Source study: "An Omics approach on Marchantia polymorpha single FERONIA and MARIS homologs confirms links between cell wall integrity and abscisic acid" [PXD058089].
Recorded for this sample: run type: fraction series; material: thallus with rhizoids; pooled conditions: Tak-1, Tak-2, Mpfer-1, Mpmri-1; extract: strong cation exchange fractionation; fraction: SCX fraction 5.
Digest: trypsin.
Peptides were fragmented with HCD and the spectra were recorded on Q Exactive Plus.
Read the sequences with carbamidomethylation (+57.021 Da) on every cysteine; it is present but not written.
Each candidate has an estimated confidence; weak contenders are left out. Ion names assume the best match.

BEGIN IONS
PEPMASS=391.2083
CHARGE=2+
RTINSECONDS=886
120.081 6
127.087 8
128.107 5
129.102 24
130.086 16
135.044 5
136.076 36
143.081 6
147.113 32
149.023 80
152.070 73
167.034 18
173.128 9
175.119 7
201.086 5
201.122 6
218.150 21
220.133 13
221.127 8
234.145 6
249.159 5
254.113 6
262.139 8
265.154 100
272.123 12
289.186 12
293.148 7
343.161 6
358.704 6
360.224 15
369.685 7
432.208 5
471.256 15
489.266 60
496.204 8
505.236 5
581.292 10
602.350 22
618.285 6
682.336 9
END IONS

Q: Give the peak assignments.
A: [(147.11, "y1 +K"), (262.14, "y2 +D"), (581.29, "y5 +GYV"), (682.34, "y6 +T"), (201.12, "b2 +VT"), (129.10, "y1-H2O"), (130.09, "y1-NH3"), (173.13, "a2"), (136.08, "Imm-Y")]

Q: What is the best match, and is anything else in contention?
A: VTGYVDK
Confidence in the match: 95%

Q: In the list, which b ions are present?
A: b2.

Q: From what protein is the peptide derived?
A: cysteine--tRNA ligase (AXG93_2015s1170, A0A176W2Y4), residues 398 to 404; number of other genes with the same peptide: 1.

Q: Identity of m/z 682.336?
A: Ion: y6. m/z: 682.336. Corresponds to the last 6 residues (TGYVDK), charge 1+.

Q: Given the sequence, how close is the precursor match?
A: Calculated m/z 391.2082 implies an error of +0.4 ppm.